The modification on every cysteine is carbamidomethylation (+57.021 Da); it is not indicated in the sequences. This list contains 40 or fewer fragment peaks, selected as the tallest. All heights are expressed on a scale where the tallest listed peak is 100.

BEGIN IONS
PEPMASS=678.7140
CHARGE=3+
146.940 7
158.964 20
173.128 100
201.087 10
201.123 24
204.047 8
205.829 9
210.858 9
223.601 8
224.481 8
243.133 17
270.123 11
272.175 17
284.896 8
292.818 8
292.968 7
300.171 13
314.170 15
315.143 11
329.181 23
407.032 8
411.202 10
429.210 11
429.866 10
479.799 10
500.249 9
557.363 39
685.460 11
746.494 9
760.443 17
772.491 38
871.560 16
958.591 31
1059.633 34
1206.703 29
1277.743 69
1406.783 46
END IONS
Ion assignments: 557.363 -> y5+ | 685.460 -> y6+ +K | 772.491 -> y7+ +S | 871.560 -> y8+ +V | 958.591 -> y9+ +S | 479.799 -> y9++ | 1059.633 -> y10+ +T | 1206.703 -> y11+ +F | 1277.743 -> y12+ +A | 1406.783 -> y13+ +E | 760.443 -> y14++ +L | 201.123 -> b2+ +SL | 329.181 -> b3+ +Q | 173.128 -> a2+ | 201.087 -> EA internal | 243.133 -> LE internal | 272.175 -> WL-CO internal | 300.171 -> WL internal | 314.170 -> LEA internal | 315.143 -> QW internal | 411.202 -> WLE-H2O internal | 429.210 -> WLE internal | 500.249 -> WLEA internal
Match: SLQWLEAFTSVSKPLSLK
Confidence: confident
Modifications: none
Elemental formula: C95H152N22O27
Error: +0.2 ppm
Share of listed intensity explained: 82%
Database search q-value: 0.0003

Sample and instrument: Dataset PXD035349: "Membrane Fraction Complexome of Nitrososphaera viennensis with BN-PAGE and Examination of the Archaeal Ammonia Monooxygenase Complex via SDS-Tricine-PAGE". The sample under study is from Nitrososphaera viennensis EN76. Recorded for this sample: strain: EN76; material: membrane fraction; medium: freshwater medium with ammonium chloride and pyruvate; setting: continuous bioreactor culture; extract: n-dodecyl-beta-D-maltoside solubilised membrane proteins, gel bands. The protease here was trypsin. The instrument in this experiment was Q Exactive HF. Multiply charged fragments may be listed at their singly charged m/z, since the data were charge-deconvoluted.